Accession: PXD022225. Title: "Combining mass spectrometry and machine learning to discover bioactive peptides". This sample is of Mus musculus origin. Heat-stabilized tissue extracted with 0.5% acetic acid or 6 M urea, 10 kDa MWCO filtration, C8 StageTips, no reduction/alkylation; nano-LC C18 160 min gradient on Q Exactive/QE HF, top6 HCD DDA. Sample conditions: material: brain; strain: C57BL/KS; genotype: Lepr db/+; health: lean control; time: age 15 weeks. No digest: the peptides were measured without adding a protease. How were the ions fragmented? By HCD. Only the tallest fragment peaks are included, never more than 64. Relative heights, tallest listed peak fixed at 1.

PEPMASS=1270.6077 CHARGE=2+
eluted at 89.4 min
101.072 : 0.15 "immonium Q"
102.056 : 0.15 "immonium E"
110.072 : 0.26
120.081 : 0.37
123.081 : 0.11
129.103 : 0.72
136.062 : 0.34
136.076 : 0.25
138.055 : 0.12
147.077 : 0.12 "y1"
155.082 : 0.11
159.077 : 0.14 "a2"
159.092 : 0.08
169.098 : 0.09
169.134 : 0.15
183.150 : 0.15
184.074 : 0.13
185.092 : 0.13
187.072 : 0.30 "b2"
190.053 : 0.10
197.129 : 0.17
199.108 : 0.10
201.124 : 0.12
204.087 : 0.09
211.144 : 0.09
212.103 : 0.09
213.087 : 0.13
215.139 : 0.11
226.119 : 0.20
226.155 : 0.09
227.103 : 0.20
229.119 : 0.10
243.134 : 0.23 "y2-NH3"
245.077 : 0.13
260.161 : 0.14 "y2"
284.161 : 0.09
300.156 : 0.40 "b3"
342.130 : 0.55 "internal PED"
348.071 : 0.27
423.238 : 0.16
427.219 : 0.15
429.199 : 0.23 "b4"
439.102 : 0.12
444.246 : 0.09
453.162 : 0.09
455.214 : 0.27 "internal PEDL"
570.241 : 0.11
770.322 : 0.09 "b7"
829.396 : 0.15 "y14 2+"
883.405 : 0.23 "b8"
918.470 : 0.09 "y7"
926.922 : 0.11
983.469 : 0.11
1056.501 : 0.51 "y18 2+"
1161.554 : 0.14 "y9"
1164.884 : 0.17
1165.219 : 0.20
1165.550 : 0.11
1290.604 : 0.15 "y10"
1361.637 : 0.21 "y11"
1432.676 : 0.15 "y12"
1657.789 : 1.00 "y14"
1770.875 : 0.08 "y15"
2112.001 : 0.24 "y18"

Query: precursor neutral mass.
2539.201 Da, found by subtracting 1.00728 from the m/z and multiplying the difference by 2.

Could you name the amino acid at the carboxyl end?
Glutamine [Q].

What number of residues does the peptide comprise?
Length: 22 residues.

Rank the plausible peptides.
DALEPEDLPQAAEQDEMRLELQ
Reliability: good, 90%

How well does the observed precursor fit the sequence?
The expected m/z is 1270.5947, making the error +10.2 ppm.

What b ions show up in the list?
b2, b3, b4, b7 and b8.

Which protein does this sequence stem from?
Somatostatin (Sst, P60041), residues 66 to 87.

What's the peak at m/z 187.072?
At m/z 187.072 the ion is b2, which denotes the first 2 residues (DA), charge 1+.